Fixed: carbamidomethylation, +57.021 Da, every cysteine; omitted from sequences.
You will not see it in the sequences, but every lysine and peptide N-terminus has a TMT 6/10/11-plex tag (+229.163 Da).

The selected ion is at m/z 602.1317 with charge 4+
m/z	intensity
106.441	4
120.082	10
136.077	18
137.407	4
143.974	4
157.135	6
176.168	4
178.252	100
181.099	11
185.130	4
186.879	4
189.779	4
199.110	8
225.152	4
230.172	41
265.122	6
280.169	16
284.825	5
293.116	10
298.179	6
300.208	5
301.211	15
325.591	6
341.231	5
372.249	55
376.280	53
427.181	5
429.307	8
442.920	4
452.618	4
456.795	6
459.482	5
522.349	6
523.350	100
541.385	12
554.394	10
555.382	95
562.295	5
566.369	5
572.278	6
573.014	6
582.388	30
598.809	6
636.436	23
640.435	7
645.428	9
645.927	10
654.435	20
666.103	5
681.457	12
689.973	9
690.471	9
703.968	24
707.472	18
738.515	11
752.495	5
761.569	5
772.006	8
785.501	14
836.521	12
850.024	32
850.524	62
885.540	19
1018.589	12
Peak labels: y1 +K 376.280, y2 +F 523.350, y3 +I 636.436, y4 +A 707.472, y5 +E 836.521, b1 +A 301.211, b2 +A 372.249, b4 +PI 582.388, b5 +V 681.457, b6 +A 752.495, b7(2+) +K 555.382, b9(2+) +PT 654.435, b10(2+) +V 703.968, b11(2+) +Y 785.501, b12(2+) +E 850.024, b13(2+) +A 885.540, b9-H2O(2+) 645.428, a4 554.394, AI-CO internal 157.135, PT-H2O internal 181.099, AI internal 185.130, PT internal 199.110, YE-CO internal 265.122, PTV-H2O internal 280.169, YE internal 293.116, PTV internal 298.179, AK internal 429.307, PIVAK internal 738.515, imm F 120.082, imm Y 136.077, intact tag 230.172, b9-H2O(2+) iso1 645.927, b12(2+) iso1 850.524
Proposed sequence: AAPIVAKPTVYEAIFK
Certainty: 0.99
Molecular formula: C107[13C]12H192N21[15N]3O27
Calculated mass: 2404.4702 Da
Mass error: +11.4 ppm
Bonds covered: 13 of 15
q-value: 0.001
From protein: L-lactate permease (Dhaf_3406, B8FPJ2)
Location: 344-359
Organism: Desulfitobacterium hafniense
Measured neutral mass: 2404.498 Da
Residues the ladder does not order: P3-I4, P8-T9

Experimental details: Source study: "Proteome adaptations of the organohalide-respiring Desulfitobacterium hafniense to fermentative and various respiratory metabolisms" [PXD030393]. Species of origin: Desulfitobacterium hafniense DCB-2. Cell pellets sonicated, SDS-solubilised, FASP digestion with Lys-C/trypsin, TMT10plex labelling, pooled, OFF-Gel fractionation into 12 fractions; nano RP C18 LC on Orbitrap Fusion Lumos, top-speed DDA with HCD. Sample details: strain: DCB-2; material: cells; extract: OFF-Gel peptide fraction; fraction: 11. The digestion used trypsin. Recorded with HCD fragmentation (instrument: Orbitrap Fusion Lumos).